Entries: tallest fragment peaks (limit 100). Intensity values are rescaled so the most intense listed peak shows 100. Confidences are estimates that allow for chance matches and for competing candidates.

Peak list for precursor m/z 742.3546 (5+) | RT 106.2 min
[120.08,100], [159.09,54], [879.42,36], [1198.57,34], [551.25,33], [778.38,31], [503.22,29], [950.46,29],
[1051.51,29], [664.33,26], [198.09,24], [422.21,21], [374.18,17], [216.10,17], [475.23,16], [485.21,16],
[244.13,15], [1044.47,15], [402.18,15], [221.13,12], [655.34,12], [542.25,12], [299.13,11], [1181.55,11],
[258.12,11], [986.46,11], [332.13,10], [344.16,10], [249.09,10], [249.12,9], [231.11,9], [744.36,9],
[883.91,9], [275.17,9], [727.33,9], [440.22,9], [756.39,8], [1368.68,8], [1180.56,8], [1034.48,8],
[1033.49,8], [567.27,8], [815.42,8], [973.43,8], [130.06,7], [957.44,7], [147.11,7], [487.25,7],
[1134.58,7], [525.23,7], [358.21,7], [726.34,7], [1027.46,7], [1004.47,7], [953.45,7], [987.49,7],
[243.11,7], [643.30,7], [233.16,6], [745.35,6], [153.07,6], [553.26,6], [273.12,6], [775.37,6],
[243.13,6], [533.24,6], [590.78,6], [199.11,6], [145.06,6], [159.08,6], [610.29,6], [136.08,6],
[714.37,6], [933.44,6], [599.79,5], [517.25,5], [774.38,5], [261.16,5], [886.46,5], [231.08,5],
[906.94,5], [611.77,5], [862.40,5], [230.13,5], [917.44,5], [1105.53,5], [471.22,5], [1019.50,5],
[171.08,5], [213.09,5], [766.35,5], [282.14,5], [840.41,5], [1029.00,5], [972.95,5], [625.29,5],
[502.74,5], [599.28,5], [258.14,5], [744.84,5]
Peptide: GSAWTPTTGNAITM[+15.9949]TFIETGANTGIFTATNIEM[+15.9949]QK
Match probability: 99%
PTMs: oxidation on M14 and oxidation on M33 | Bonds covered: 18 of 34 | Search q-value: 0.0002 | From protein: Uncharacterized protein (NVIE_016740, A0A060HS03) | Protein positions: 523-557 | Observed mass: 3706.737 Da | Order not shown by the fragments: G1-S2, P6-N10, I12-E18, T19-T23, G24-I25
Matched peaks:
120.08  Imm-F
145.06  b2
147.11  y1
159.08  internal SA
159.09  Imm-W
198.09  b3-H2O
199.11  internal TP
216.10  b3
221.13  internal TF-CO
230.13  internal AW-CO
231.08  internal TM[+15.9949]-H2O
231.11  internal TF-H2O
233.16  internal FI-CO
243.11  internal GNA
243.13  internal IE
249.09  internal TM[+15.9949]
249.12  internal TF
258.12  internal AW
258.14  y2-NH3
261.16  internal FI
273.12  internal TGN
275.17  y2
344.16  internal TGNA
358.21  y3-CH4SO
374.18  a4
402.18  b4
422.21  y3
440.22  y7++
471.22  internal PTTGN
475.23  a5
485.21  b5-H2O
487.25  y4-CH4SO
503.22  b5
517.25  y9-H2O++
533.24  y4-H2O
542.25  internal PTTGNA
551.25  y4
590.78  y10-H2O++
599.79  y10++
664.33  y5
714.37  y6-CH4SO
778.38  y6
815.42  y7-CH4SO
879.42  y7
886.46  y8-CH4SO
906.94  y17++
933.44  y8-NH3
950.46  y8
973.43  b10
1033.49  y9-H2O
1034.48  y9-NH3
1044.47  b11
1051.51  y9
1134.58  y10-CH4SO
1180.56  y10-H2O
1181.55  y10-NH3
1198.57  y10
1368.68  y12

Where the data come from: The sample originates from Nitrososphaera viennensis EN76. The sample: strain: EN76; material: membrane protein complex (ammonia monooxygenase band); treatment: DSSO cross-linking; medium: freshwater medium with ammonium chloride and pyruvate, continuous culture; extract: DDM membrane extract, BN-PAGE band 7. enzyme=trypsin. These are HCD spectra acquired on Q Exactive HF.